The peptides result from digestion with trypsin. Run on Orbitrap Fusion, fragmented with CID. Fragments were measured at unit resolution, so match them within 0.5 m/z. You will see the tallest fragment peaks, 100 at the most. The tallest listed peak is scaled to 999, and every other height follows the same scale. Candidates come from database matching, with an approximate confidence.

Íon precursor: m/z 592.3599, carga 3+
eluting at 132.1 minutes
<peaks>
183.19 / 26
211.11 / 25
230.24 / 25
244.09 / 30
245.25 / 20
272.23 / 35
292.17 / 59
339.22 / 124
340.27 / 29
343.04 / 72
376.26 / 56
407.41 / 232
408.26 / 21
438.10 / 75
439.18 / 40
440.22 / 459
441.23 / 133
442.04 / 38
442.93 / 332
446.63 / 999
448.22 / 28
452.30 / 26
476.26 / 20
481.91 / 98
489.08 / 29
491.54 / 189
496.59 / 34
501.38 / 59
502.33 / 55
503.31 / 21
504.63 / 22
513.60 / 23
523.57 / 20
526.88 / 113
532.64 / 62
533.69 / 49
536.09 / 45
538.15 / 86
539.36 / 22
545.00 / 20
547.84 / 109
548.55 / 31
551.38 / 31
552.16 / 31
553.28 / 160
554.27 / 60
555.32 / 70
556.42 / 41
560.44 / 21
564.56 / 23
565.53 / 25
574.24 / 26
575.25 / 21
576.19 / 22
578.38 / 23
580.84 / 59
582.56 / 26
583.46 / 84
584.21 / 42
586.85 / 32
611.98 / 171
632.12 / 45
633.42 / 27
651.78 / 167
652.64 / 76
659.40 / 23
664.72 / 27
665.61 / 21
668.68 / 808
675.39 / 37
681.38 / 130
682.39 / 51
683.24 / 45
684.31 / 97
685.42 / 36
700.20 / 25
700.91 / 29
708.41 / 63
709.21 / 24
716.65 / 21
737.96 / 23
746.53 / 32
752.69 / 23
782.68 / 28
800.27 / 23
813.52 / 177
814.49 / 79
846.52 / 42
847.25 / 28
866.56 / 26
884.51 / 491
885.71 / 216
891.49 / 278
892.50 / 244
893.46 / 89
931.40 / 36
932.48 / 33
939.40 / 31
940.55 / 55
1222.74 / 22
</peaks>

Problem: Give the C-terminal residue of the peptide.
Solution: Arginine, R.

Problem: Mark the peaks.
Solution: 272.23: y2 +PR; 440.22: y4 +PA; 553.28: y5 +L; 681.38: y6 +Q; 891.49: y8 +PL; 446.63: y8++; 481.91: y9++ +A; 555.32: b3 +(tmt)-IVL; 684.31: b4 +E; 813.52: b5 +E; 407.41: b5++; 884.51: b6 +A; 442.93: b6++; 491.54: b7++ +P; 547.84: b8++ +L; 1222.74: b9 +Q; 611.98: b9++; 668.68: b10++ +L; 441.23: y4 isotope; 554.27: y5 isotope; 682.39: y6 isotope; 685.42: b4 isotope; 814.49: b5 isotope; 885.71: b6 isotope

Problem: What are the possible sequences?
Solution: (tmt)-IVLEEAPLQLPAPR
Certainty: 0.99

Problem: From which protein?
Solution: Narbonolide/10-deoxymethynolide synthase PikA1 (PAPYR_8948, A0ABQ8U9J5), residues 14071 to 14084.

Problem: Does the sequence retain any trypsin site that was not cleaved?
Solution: No, none.

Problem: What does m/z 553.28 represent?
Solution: m/z 553.28, ion y5, the last 5 residues (LPAPR), charge 1+.

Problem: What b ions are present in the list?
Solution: b3, b4, b5, b6, b7, b8, b9 and b10.